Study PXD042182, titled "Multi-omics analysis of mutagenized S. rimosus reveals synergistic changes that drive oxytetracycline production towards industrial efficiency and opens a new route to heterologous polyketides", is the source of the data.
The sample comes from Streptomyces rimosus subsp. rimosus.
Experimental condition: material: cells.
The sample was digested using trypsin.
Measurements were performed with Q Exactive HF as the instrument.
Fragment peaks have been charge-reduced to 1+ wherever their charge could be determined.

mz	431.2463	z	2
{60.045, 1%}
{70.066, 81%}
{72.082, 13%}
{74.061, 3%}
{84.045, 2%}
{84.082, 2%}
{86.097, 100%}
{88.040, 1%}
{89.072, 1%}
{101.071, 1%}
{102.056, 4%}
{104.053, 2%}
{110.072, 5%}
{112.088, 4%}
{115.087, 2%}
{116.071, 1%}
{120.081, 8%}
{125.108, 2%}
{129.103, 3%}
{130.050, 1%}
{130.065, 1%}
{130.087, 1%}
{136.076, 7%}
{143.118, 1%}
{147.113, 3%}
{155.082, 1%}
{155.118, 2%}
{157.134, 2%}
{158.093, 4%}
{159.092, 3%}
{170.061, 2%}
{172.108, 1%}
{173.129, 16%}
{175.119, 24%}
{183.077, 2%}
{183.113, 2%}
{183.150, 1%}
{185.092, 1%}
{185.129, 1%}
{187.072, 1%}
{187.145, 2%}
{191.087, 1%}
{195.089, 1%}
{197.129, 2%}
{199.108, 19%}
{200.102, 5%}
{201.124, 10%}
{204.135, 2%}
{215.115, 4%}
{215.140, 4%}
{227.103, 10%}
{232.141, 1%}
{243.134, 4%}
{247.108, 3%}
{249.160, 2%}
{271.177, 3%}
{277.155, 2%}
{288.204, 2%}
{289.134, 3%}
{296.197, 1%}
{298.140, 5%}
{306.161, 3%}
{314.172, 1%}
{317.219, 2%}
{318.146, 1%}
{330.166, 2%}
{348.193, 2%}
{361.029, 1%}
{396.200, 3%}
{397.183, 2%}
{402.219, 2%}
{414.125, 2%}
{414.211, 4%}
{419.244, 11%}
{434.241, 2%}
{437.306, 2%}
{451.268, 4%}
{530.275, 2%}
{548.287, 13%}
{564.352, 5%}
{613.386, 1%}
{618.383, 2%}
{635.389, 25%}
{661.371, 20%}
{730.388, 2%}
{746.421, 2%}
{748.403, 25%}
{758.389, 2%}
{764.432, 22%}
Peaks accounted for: 86.097: imm L/I | 748.403: y6 | 175.119: y1 | 661.371: y5 | 173.129: a2 | 548.287: y4 | 419.244: y3 | 201.124: b2 | 215.140: internal LE-CO | 158.093: y1-NH3 | 102.056: imm E | 243.134: internal LE | 112.088: imm R-NH3 | 289.134: y2-NH3 | 306.161: y2 | 84.045: imm E-H2O | 730.388: y6-H2O | 330.166: internal SLE | 183.113: b2-H2O | 530.275: y4-H2O | 402.219: y3-NH3 | 104.053: imm M | 296.197: b3-H2O | 60.045: imm S
Top hit: LSLELMR
Match probability: 95%
PTMs: none
Molecular formula: C37H68N10O11S
Monoisotopic mass: 860.4790 Da
Precursor mass error: -1.1 ppm
Intensity explained: 46%
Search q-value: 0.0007
Neutral mass: 860.478 Da
Order taken from the database: none